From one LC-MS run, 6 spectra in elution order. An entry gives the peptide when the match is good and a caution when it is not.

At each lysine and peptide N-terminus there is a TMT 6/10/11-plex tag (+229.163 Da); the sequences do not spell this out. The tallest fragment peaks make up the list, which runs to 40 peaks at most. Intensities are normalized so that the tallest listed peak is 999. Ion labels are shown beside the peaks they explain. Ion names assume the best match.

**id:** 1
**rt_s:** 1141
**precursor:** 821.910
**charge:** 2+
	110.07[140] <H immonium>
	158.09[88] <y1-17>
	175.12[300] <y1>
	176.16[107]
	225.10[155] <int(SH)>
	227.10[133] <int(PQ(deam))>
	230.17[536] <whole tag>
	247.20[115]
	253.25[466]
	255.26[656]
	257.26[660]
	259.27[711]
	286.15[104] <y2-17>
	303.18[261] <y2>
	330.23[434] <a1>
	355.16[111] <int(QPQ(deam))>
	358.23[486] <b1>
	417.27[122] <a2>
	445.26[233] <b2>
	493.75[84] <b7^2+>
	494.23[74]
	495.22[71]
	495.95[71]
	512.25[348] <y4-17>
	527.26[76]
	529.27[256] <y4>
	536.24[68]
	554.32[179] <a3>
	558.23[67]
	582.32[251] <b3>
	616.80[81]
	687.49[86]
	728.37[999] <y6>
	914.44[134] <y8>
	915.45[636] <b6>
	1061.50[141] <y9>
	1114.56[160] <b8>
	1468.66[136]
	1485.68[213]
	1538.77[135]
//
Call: QSHFADAQPQ(deam)QR (fairly confident)
Modified residues: deamidation on Q10; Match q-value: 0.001

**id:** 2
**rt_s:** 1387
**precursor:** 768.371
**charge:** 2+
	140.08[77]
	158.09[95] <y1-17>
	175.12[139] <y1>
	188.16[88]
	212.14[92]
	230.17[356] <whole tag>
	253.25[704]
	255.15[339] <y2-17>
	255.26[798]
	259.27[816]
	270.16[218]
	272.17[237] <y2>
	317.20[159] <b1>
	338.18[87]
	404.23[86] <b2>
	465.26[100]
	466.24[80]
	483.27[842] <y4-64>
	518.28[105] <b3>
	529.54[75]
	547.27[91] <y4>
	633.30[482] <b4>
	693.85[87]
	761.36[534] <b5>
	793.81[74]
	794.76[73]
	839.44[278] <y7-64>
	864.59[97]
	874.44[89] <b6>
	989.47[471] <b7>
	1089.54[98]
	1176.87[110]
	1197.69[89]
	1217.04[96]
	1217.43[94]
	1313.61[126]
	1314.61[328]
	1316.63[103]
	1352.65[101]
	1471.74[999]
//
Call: SSNN(deam)QLDQM(ox)PR (confident)
Modified residues: deamidation on N4 and oxidation on M9; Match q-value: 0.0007

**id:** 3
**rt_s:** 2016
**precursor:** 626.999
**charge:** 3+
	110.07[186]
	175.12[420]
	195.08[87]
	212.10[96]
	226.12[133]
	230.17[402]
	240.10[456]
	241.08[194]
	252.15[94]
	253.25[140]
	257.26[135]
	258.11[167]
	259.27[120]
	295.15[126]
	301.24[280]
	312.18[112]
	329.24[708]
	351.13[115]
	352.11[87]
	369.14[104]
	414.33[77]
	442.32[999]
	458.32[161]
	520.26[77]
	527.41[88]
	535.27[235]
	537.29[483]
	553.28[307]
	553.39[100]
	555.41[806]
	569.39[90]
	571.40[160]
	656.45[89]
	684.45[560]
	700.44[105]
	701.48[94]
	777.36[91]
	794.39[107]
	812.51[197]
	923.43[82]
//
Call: none found

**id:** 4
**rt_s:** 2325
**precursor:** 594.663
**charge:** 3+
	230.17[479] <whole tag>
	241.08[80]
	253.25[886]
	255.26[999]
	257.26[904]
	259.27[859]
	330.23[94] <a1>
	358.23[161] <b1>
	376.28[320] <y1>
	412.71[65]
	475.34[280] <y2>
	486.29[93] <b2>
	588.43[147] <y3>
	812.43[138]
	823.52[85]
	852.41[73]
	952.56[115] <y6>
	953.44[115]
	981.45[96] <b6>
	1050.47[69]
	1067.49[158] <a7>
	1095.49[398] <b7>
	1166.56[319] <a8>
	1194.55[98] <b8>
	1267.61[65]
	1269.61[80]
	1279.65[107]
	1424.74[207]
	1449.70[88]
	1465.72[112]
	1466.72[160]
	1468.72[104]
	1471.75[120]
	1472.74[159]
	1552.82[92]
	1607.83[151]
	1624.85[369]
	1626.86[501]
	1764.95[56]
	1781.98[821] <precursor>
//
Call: QQSQEENVIVK and a sodium ion in place of a proton (+21.982 Da), position not fixed by the fragments (fairly confident)

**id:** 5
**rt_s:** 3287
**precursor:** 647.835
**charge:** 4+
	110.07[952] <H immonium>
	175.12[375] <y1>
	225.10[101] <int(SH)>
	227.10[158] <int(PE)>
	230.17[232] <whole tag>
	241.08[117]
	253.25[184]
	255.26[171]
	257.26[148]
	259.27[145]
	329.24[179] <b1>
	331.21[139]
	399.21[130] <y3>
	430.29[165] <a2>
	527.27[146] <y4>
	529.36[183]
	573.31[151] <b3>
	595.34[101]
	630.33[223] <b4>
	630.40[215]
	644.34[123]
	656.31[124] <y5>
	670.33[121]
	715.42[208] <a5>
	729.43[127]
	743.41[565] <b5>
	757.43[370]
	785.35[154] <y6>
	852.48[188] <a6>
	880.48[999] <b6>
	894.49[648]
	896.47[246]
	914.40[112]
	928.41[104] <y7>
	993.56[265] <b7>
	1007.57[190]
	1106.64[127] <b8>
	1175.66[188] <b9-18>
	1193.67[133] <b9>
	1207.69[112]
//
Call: VEDGLHIISPELQE(me)EEQSHR (tentative); VEDGLHIISPE(me)LQEEEQSHR (doubtful)

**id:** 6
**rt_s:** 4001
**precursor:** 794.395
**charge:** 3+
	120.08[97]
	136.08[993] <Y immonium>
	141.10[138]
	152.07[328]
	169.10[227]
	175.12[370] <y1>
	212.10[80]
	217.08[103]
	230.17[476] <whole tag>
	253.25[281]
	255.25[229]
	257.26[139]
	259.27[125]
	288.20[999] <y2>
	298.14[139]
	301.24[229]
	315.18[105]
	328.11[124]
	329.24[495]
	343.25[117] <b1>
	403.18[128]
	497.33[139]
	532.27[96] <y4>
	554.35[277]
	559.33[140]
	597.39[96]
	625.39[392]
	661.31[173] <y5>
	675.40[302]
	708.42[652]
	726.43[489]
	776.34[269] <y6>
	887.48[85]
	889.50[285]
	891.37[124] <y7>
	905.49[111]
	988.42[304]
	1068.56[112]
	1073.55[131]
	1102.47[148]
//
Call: IP(ox)AGTTSYLVNQDDEEDLR (doubtful); LP(ox)AGTTSYLVNQDDEEDLR (doubtful)

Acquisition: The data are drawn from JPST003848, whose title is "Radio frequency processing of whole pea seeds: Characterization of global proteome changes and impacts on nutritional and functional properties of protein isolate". This sample is of Lathyrus oleraceus subsp. oleraceus origin. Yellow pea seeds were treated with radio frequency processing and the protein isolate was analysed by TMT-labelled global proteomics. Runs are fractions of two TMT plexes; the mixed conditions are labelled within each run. Sample conditions: material: seed protein isolate. Peptides were generated by digestion with trypsin. Which instrument? Q Exactive.